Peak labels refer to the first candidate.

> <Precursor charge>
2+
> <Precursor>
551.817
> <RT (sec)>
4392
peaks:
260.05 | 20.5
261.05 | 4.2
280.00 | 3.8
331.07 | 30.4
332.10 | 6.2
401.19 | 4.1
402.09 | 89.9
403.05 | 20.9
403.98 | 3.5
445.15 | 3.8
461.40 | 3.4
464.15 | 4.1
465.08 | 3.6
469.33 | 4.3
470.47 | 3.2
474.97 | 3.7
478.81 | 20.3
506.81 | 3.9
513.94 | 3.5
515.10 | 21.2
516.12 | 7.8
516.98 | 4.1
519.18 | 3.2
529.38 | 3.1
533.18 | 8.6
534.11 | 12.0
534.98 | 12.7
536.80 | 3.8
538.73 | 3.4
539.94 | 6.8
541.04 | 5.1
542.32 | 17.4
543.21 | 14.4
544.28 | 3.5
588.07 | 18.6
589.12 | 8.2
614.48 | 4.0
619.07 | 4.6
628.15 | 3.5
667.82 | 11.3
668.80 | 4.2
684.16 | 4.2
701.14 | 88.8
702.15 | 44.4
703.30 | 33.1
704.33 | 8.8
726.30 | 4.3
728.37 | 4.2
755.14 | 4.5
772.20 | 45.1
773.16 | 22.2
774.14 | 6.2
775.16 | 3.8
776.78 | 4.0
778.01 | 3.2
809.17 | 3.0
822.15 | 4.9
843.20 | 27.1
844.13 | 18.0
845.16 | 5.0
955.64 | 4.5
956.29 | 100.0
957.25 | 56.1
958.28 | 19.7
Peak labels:
- 260.05: y(2)
- 331.07: y(3)
- 402.09: y(4)
- 515.10: y(5)
- 628.15: y(6)
- 474.97: b(4)
- 588.07: b(5)
- 701.14: b(6)
- 772.20: b(7)
- 843.20: b(8)
- 956.29: b(9)
- 684.16: b(6)-NH3
- 755.14: b(7)-NH3
- 403.05: y(4) isotope
- 516.12: y(5) isotope
- 589.12: b(5) isotope
- 702.15: b(6) isotope
- 773.16: b(7) isotope
- 844.13: b(8) isotope
- 957.25: b(9) isotope
Sequence: QAQFLLAAIQ (0.98)
Mods: none; Chemical formula: C51H83N13O14; Backbone bonds with an ion: 6 of 9; Neutral mass: 1101.619 Da

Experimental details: Digest: trypsin. Dissociation method: CID. Expect fragment mass errors of up to 0.5 m/z.